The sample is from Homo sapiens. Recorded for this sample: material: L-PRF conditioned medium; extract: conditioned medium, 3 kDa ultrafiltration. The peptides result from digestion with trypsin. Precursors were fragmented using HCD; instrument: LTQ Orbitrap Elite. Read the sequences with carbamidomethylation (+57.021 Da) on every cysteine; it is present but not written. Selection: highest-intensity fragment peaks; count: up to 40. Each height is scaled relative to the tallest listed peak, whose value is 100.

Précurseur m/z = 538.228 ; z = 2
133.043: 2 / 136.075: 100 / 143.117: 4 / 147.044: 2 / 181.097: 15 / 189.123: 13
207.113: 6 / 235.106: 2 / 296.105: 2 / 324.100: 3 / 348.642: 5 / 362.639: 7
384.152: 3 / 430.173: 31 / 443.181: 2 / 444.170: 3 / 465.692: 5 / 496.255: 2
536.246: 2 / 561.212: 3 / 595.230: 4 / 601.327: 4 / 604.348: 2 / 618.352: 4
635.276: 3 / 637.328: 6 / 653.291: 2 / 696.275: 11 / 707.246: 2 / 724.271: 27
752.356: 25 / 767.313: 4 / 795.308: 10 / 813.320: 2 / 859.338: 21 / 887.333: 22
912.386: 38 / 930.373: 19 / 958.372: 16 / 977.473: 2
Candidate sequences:
#1 YCDREYAV (almost certain, 99%)
PTMs: only the fixed ones
Elemental formula: C46H66N12O16S
Calculated monoisotopic mass: 1074.4440 Da
Intensity explained: 76%
Bonds covered: 7 of 7
Source protein: Extracellular matrix protein 1 (ECM1, Q16610)
Position in protein: 369-376
Cleavage: one end was not made by the enzyme
Residues the ladder does not order: none
Ion assignments:
ion	m/z
immonium C(cam)	133.043
immonium Y	136.075
y2	189.123
int(YA-CO)	207.113
int(YA)	235.106
a2	296.105
b2	324.100
b5²⁺	362.639
b6²⁺	444.170
int(CDRE)	561.212
b4	595.230
y5	637.328
a5	696.275
b5-NH3	707.246
b5	724.271
y6	752.356
a6	859.338
b6	887.333
y7	912.386
a7	930.373
b7	958.372